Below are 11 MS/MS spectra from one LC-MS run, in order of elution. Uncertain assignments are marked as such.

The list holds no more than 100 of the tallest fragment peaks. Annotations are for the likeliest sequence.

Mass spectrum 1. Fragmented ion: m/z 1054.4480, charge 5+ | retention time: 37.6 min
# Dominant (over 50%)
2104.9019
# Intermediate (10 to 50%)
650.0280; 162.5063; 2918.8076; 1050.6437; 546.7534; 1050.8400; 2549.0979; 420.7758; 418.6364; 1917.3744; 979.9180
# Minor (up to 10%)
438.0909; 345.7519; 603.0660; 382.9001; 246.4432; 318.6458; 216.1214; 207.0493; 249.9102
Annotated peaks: nothing assigned
Peptide candidates: no confident match

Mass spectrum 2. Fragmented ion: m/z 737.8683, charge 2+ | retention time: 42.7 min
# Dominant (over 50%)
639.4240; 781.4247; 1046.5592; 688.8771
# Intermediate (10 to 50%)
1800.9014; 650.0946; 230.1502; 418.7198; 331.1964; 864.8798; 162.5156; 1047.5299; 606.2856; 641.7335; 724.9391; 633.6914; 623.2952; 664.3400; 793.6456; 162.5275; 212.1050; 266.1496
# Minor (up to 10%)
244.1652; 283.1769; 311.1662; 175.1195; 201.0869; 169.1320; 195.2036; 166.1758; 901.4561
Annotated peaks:
* 175.1195 = y1
* 230.1502 = b2
* 331.1964 = b3
* 623.2952 = y11++
* 688.8771 = p-H3PO4++
* 781.4247 = y7
* 1046.5592 = y10-H3PO4
Peptide candidates:
#1 TKTPVS[Phospho]PPLSPDR	more likely than not

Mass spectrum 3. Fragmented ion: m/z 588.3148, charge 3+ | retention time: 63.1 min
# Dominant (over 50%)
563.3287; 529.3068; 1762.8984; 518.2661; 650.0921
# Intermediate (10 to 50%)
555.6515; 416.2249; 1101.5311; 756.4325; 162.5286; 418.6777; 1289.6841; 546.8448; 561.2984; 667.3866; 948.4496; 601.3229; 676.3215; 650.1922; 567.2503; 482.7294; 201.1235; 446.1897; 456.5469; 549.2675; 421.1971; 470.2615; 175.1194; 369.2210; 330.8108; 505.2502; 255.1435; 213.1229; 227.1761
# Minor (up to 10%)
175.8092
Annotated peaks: nothing assigned
Peptide candidates: no confident match

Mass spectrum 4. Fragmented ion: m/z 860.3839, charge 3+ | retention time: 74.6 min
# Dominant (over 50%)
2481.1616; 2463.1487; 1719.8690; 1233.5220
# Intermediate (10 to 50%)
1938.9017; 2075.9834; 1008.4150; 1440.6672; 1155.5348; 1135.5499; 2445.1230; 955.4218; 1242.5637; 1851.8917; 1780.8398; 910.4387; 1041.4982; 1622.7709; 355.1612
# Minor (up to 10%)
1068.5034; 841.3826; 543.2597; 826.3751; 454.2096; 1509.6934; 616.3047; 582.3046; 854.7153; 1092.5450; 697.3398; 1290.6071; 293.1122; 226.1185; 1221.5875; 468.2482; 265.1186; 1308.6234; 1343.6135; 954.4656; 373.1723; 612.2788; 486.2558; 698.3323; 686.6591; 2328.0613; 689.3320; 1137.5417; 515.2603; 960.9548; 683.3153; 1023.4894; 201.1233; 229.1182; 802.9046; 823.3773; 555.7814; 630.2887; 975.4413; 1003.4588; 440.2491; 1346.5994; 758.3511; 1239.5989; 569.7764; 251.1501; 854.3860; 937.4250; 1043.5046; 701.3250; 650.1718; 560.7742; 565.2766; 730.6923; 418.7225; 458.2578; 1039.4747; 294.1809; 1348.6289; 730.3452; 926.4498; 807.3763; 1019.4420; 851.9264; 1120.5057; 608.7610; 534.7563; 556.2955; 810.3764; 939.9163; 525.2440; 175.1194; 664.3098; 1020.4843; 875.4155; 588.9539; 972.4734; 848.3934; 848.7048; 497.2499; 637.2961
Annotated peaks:
* 265.1186 = a2
* 293.1122 = b2
* 294.1809 = y2
* 355.1612 = internal EDK-H2O
* 373.1723 = internal EDK
* 454.2096 = y3
* 486.2558 = internal PTSSL
* 515.2603 = a4
* 525.2440 = b4-H2O
* 534.7563 = y8++
* 543.2597 = b4
* 565.2766 = y4-NH3
* 569.7764 = b11-H3PO4++
* 582.3046 = y4
* 612.2788 = b5-H2O
* 630.2887 = b5
* 683.3153 = b6-H2O
* 697.3398 = y5
* 701.3250 = b6
* 758.3511 = b7
* 826.3751 = y6
* 841.3826 = b8-H2O
* 854.3860 = p-H2O+++
* 854.7153 = p-NH3+++
* 926.4498 = y17-H3PO4++
* 937.4250 = y7-H2O
* 939.9163 = y16++
* 954.4656 = b9-H2O
* 955.4218 = y7
* 972.4734 = b9
* 975.4413 = y17++
* 1041.4982 = b10-H3PO4
* 1068.5034 = y8
* 1137.5417 = y9-H2O
* 1155.5348 = y9
* 1239.5989 = b12-H3PO4
* 1242.5637 = y10
* 1343.6135 = y11
* 1440.6672 = y12
* 1509.6934 = y13-H3PO4
* 1622.7709 = y14-H3PO4
* 1780.8398 = y16-H3PO4
* 1851.8917 = y17-H3PO4
* 1938.9017 = y18-H3PO4
* 2075.9834 = y19-H3PO4
Peptide candidates:
#1 EYLHSAGTIS[Phospho]PTSSLEEDKC[Carbamidomethyl]FK	almost certain
Chemical formula: C108H168N27O42PS; Theoretical neutral mass: 2578.1299 Da; Explained intensity: 43%; Backbone bonds with an ion: 17 of 21; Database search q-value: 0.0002

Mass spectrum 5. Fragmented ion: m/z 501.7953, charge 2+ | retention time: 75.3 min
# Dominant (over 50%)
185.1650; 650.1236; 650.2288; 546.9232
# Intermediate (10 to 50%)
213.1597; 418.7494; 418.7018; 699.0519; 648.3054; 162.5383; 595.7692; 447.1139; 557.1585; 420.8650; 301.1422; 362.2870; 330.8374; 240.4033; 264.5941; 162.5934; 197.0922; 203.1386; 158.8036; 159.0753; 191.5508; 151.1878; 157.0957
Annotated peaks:
* 185.1650 = a2
* 203.1386 = y2
* 213.1597 = b2
Peptide candidates:
#1 LVVSTQTALA	about even

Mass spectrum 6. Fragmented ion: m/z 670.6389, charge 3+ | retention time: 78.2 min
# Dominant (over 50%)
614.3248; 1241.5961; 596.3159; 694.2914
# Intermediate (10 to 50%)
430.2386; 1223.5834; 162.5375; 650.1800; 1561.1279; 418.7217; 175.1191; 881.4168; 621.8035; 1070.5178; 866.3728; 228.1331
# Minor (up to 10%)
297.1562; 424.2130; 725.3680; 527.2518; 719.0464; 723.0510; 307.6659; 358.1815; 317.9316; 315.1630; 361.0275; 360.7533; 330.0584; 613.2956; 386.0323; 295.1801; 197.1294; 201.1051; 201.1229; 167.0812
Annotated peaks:
* 175.1191 = y1
* 228.1331 = b2
* 297.1562 = b3-H2O
* 315.1630 = b3
* 430.2386 = y4
* 596.3159 = y6-H3PO4
* 694.2914 = y6
* 881.4168 = y9-H3PO4
* 1070.5178 = b11-H2O
Peptide candidates:
#1 INSVSSQLSDGPMPS[Phospho]PSAR	highly likely
Chemical formula: C79H133N24O33PS; Theoretical neutral mass: 2008.8925 Da; Explained intensity: 36%; Backbone bonds with an ion: 5 of 18

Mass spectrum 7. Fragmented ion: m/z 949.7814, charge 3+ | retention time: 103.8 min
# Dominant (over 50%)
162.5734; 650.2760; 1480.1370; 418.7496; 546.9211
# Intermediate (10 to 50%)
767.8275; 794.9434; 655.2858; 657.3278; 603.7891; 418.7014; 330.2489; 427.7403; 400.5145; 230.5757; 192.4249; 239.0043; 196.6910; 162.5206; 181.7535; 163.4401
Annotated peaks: nothing assigned
Peptide candidates: unassigned

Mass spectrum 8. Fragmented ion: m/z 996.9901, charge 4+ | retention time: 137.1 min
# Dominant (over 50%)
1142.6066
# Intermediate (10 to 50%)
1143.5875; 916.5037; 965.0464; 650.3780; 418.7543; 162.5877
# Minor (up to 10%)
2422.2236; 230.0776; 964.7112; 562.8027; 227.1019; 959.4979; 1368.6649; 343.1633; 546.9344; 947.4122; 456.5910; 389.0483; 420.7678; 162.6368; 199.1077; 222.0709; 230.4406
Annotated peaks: nothing assigned
Peptide candidates: no reliable match

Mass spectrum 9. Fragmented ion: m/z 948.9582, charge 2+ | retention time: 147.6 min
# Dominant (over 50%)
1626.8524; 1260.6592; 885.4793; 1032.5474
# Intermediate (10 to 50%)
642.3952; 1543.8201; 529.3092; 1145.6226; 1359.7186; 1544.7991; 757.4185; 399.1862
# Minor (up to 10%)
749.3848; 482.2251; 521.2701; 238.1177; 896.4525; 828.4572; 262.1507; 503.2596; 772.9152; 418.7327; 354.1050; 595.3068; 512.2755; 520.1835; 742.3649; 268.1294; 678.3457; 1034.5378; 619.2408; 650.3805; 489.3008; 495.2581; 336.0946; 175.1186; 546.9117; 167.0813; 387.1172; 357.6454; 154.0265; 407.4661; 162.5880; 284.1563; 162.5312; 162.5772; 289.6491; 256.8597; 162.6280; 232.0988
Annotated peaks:
* 175.1186 = y1
* 262.1507 = y2
* 336.0946 = b3-H2O
* 354.1050 = b3
* 399.1862 = internal PSVD
* 512.2755 = y5-NH3
* 520.1835 = b5-H2O
* 529.3092 = y5
* 619.2408 = b6-H2O
* 642.3952 = y6
* 757.4185 = y7
* 828.4572 = y8
* 885.4793 = y9
* 1032.5474 = y10
* 1145.6226 = y11
* 1260.6592 = y12
* 1359.7186 = y13
* 1543.8201 = y15
* 1626.8524 = y16-H3PO4
Peptide candidates:
#1 ATT[Phospho]PSVDLFGADLPAVSR	highly likely
#2 AT[Phospho]TPSVDLFGADLPAVSR	less likely
Chemical formula: C80H130N21O30P; Theoretical neutral mass: 1895.9030 Da; Explained intensity: 83%; Backbone bonds with an ion: 12 of 17

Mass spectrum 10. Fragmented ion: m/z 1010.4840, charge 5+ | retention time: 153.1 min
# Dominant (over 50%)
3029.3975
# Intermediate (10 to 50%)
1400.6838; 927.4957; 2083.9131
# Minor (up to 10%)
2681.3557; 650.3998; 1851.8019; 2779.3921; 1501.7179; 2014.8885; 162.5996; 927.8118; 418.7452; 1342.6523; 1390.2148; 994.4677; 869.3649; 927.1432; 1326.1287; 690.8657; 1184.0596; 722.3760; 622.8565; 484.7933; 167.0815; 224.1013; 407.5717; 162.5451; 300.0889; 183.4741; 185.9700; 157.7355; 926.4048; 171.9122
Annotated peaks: nothing assigned
Peptide candidates: not identified

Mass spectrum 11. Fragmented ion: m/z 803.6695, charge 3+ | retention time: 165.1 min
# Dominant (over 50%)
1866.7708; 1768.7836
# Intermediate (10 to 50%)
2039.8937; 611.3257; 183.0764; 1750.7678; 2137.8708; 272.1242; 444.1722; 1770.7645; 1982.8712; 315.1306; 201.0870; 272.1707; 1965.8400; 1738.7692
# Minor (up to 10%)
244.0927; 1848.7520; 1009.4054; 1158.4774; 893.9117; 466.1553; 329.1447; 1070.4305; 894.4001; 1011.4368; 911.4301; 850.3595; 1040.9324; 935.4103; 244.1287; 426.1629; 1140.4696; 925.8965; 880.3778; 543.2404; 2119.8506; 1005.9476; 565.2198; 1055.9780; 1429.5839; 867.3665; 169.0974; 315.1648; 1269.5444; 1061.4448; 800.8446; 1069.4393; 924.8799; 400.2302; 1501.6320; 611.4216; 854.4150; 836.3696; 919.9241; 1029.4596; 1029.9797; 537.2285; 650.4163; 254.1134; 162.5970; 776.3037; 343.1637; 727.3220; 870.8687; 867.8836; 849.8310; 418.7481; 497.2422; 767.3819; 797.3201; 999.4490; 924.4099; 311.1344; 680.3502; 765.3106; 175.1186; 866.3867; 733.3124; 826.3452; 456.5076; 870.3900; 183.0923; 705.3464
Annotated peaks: nothing assigned
Peptide candidates: no confident match

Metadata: The sample analysed here came from Carassius carassius. Sample conditions: material: brain; extract: phosphopeptides (TiO2 enrichment). The enzyme used for digestion was trypsin. Spectra from Q Exactive.